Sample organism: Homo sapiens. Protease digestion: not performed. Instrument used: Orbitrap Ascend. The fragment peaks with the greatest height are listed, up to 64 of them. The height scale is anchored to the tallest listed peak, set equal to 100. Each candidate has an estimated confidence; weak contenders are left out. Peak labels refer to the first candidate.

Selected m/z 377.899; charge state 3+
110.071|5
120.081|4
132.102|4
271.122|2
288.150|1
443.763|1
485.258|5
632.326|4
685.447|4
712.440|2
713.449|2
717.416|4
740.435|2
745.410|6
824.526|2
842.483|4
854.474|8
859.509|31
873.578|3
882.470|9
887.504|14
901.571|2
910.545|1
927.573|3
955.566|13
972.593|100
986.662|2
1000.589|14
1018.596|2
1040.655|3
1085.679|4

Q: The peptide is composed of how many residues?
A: 9 residues.

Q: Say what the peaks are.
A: 120.081: imm F | 132.102: y1+ | 271.122: b2-NH3+ | 288.150: b2+ | 712.440: a6+ | 740.435: b6+ | 859.509: a7+ | 887.504: b7+ | 972.593: a8+ | 1000.589: b8+

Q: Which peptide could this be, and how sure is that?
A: MRPRKAFLL - high
Likely also present: RRGDFIHVM (3+), giving 485.258: b4+ | 632.326: b5+ | 745.410: b6+ | 882.470: b7+